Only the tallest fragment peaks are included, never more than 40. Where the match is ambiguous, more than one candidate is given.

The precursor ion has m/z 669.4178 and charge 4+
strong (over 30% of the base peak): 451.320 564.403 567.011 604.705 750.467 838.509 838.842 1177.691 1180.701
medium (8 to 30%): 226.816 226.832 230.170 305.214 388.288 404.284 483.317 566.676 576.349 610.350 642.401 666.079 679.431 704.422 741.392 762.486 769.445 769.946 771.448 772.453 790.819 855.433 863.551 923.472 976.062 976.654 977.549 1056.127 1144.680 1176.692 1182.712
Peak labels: y1+ +K(tmtpro) 451.320 | y2+ +L 564.403 | y3+ +D 679.431 | y4+ +A 750.467 | y5+ +I 863.551 | y8++ +K(tmtpro)DI 762.486 | b1+ +(tmtpro)-V 404.284 | b3++ +K(tmtpro)E 483.317 | b5++ +AD 576.349 | b7+++ +K(tmtpro)D 567.011 | b8+++ +I 604.705 | b9+++ +I 642.401 | b10+++ +A 666.079 | b11++ +D 1056.127 | b11+++ 704.422 | tag ion 305.214
Possible peptides:
  (tmtpro)-VK(tmtpro)EADK(tmtpro)DIIADLK(tmtpro), 99%
Mods: a TMTpro tag on the N-terminus, a TMTpro tag on K2, a TMTpro tag on K6 and a TMTpro tag on K13
Formula: C96[13C]28H212N20[15N]8O34
Theoretical neutral mass: 2673.6423 Da
Precursor mass error: -0.1 ppm
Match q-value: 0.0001
Protein's organism: Bdellovibrio bacteriovorus
Order taken from the database: K2-E3, A4-D5, K6-D7

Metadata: Species of origin: Bdellovibrio bacteriovorus HD100. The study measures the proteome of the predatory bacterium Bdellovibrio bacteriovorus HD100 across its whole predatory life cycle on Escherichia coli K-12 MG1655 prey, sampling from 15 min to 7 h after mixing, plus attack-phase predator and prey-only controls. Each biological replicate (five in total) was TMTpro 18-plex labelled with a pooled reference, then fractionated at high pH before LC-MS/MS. The sample: strain: HD100 and K-12 MG1655; material: cell pellet; genotype: wild type; medium: Ca/HEPES buffer. Digestion: trypsin. Acquisition instrument: Orbitrap Fusion Lumos.